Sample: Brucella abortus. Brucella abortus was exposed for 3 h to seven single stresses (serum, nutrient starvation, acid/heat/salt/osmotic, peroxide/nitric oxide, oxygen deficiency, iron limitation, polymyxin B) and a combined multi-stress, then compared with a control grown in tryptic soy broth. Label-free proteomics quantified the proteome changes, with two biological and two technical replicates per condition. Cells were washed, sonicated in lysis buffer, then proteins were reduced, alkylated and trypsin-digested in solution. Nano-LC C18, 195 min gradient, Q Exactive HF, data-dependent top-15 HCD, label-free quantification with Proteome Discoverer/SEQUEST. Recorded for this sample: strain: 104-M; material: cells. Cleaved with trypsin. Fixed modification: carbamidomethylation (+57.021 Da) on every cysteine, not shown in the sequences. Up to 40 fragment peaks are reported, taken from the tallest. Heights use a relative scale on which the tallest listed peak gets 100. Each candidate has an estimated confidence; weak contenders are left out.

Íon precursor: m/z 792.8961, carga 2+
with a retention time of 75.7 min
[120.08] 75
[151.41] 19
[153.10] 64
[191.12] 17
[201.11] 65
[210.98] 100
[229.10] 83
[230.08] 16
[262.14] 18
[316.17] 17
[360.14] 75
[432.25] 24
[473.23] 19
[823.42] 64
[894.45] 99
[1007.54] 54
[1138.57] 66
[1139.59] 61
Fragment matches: 262.14 y2 +DK; 432.25 y4 +AV; 823.42 y7 +LYD; 894.45 y8 +A; 1007.54 y9 +L; 1138.57 y10 +M; 316.17 b3 +FAP; 191.12 a2; 201.11 int(PM-CO); 229.10 int(PM); 360.14 int(PMM); 473.23 int(PMML); 120.08 immonium F
Rank 1: FAPMMLALYDAVDK (0.99)
Modified residues: none
Molecular formula: C73H113N15O20S2
Monoisotopic mass: 1583.7728 Da
Share of listed intensity explained: 72%
Backbone bonds with an ion: 7 of 13
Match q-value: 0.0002
Protein: Oxidoreductase, Gfo/Idh/MocA family (BruAb1_0236, Q57FE1)
Protein's organism: Brucella abortus
Observed mass: 1583.778 Da
Stretches of unproven order: F1-P3, L8-D10, A11-V12, D13-K14